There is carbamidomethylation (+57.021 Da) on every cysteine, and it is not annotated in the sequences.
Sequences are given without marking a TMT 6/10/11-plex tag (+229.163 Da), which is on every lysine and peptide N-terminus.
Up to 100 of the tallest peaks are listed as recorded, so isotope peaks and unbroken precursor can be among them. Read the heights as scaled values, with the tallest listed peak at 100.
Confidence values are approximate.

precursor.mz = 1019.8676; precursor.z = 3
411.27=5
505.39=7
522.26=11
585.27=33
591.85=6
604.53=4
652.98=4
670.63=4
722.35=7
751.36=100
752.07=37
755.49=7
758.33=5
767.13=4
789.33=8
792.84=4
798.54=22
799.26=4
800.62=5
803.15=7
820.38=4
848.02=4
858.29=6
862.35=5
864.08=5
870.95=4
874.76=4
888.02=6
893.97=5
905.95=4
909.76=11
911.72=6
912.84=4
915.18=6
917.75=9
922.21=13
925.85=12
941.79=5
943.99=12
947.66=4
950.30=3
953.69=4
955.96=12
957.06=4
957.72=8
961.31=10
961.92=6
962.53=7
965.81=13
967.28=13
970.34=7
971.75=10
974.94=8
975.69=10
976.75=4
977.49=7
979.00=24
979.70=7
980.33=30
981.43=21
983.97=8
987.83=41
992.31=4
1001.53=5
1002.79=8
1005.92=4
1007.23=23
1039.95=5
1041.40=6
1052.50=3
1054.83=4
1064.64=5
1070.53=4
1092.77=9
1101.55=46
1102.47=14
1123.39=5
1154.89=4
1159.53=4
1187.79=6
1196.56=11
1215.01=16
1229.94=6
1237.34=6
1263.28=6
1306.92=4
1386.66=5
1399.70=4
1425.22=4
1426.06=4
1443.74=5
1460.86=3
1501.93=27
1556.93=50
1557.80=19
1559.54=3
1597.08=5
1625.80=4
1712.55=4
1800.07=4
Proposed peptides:
1. YQAPGQQVPMGGLPPQAQPQGLPQGQR (0.90)
Mods: only the fixed ones
Elemental formula: C131[13C]4H214N39[15N]O39S
Calculated mass: 3056.5817 Da
Matched intensity: 39%
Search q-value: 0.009
Residues whose order the peaks leave open: Y1-Q6, Q7-V8, P9-G11, P14-A17, P19-Q20, G21-L22, P23-R27
Ions assigned: y5 (585.27); y7 +GL (755.49); y9 +PQ (980.33); y14 (1501.93); y14++ (751.36); y19++ (979.00); y21++ +QV (1092.77); b8 (1101.55); b11 +PMG (1386.66); b12 +G (1443.74); b13 +L (1556.93); b17++ (975.69); y9 isotope (981.43); b8 isotope (1102.47); b13 isotope (1557.80)

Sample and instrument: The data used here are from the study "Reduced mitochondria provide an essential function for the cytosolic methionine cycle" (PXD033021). Sample species: Paratrimastix pyriformis. Recorded for this sample: material: cells; tmt channels: differential centrifugation subcellular fractions (LOPIT). The proteins underwent trypsin digestion. Fragmentation by CID; spectra measured on Orbitrap Fusion. Fragment masses are of low resolution, good to about 0.5 m/z.